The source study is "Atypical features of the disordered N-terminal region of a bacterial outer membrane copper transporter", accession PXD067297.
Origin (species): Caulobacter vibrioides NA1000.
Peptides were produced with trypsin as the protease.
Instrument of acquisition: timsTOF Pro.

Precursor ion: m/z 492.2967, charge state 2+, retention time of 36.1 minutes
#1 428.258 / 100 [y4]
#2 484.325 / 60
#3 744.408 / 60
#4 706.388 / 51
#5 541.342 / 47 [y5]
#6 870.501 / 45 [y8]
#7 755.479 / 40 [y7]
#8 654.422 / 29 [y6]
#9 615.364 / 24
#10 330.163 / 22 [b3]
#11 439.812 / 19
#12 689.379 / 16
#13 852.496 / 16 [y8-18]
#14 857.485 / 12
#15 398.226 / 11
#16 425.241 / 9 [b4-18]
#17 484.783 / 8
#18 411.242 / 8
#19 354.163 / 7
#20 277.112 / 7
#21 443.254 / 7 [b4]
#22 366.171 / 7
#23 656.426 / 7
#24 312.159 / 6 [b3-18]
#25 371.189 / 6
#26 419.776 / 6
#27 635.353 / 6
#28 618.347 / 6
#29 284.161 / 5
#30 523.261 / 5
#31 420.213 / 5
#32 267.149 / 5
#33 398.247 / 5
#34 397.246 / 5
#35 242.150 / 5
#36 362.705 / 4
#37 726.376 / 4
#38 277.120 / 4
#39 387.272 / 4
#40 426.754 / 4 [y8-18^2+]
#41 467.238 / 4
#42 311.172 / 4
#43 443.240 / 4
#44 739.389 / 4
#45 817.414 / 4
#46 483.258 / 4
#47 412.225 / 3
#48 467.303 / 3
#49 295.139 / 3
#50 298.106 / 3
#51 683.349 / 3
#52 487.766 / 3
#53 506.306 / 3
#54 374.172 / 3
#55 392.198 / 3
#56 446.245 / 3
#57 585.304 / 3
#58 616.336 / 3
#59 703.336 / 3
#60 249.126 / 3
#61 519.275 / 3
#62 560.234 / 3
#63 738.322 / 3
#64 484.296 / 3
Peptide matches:
1) IDTLIPVGR: confident, 99%
Modified residues: none
Calculated monoisotopic mass: 982.5811 Da
Precursor mass error: -2.3 ppm
Intensity explained: 42%
Cleavages seen: 5 of 8
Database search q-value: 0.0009
Protein: ATP synthase subunit alpha (atpA, B8H5I2)
Protein's organism: Caulobacter vibrioides